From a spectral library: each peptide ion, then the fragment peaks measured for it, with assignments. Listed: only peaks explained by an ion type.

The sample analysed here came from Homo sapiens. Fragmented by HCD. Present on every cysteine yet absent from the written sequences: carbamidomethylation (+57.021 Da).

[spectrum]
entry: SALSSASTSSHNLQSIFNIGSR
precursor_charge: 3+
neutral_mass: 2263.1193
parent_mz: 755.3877
# m/z	Relative	Ion
101.07	0.205	immonium Q
110.07	0.625	immonium H
120.08	0.803	immonium F
131.08	0.900	a2
159.08	1.000	b2
173.13	0.344	internal-LS-28
175.12	0.525	y1
183.11	0.215	internal-LS-18
185.13	0.374	internal-AL
201.12	0.607	internal-LS
272.16	0.473	b3
319.17	0.570	y3
546.30	0.318	y5
693.37	0.998	y6
806.46	0.228	y7
874.43	0.251	y16^2
893.49	0.809	y8
953.47	0.215	y18^2
988.48	0.237	y19-17^2
996.99	0.447	y19^2
1021.54	0.625	y9
1134.63	0.464	y10
1248.67	0.571	y11
1385.73	0.225	y12
Certainty: firm

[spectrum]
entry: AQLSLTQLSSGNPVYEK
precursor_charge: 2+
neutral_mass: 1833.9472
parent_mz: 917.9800
# m/z	Relative	Ion
129.10	0.484	y1-18
130.09	0.241	y1-17
147.11	0.480	y1
183.08	0.182	b2-17
200.10	0.931	b2
201.12	0.214	internal-LS
230.12	0.282	internal-TQ
258.15	0.188	y2-18
313.19	0.308	b3
382.21	0.339	b4-18
439.22	0.422	y3
635.34	0.681	y5
806.40	0.290	y7
893.45	0.301	y8
980.48	1.000	y9
1093.56	0.586	y10
1204.59	0.291	y11-17
1221.63	0.344	y11
1322.68	0.720	y12
1522.78	0.298	y14
Certainty: firm

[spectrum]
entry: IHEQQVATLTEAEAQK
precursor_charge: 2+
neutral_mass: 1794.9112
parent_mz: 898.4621
# m/z	Relative	Ion
223.15	0.056	a2
251.15	1.000	b2
258.14	0.085	y2-17
275.17	0.063	y2
346.21	0.202	y3
380.19	0.599	b3
475.25	0.080	y4
508.25	0.115	b4
546.29	0.228	y5
636.31	0.285	b5
675.33	0.092	y6
717.37	0.057	b6-18
735.37	0.366	b6
776.37	0.256	y7
806.41	0.110	b7
841.92	0.273	y15^2
842.42	0.453	y15^2+i
889.46	0.297	y8
990.51	0.114	y9
1020.55	0.165	b9
1061.55	0.646	y10
1160.62	0.240	y11
1271.64	0.074	y12-17
1288.67	0.228	y12
1545.78	0.551	y14
Certainty: firm

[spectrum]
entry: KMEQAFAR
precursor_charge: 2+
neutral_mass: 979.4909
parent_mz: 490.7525
# m/z	Relative	Ion
120.08	0.036	immonium F
129.11	0.027	immonium R
158.09	0.023	y1-17
175.12	0.148	y1
243.12	0.034	b2-17
246.16	0.029	y2
260.14	0.056	b2
261.09	0.021	internal-ME
371.18	0.032	b3-18
376.20	0.019	y3-17
389.19	0.021	b3
393.22	0.089	y3
464.26	0.179	y4
482.24	0.346	prec-17^2
575.30	0.061	y5-17
592.32	0.344	y5
703.35	0.069	y6-18
721.36	0.939	y6
852.40	1.000	y7
Certainty: firm

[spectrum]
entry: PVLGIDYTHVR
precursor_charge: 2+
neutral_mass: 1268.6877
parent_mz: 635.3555
# m/z	Relative	Ion
110.07	0.108	immonium H
136.08	0.113	immonium Y
169.13	0.810	a2
175.12	0.198	y1
197.13	0.700	b2
310.21	0.141	b3
367.24	0.142	b4
480.75	0.070	y8^2
512.30	0.100	y4
537.29	0.130	y9^2
675.36	0.319	y5
758.42	0.186	b7
790.38	0.443	y6
903.47	0.132	y7
960.49	0.824	y8
1073.58	1.000	y9
Certainty: firm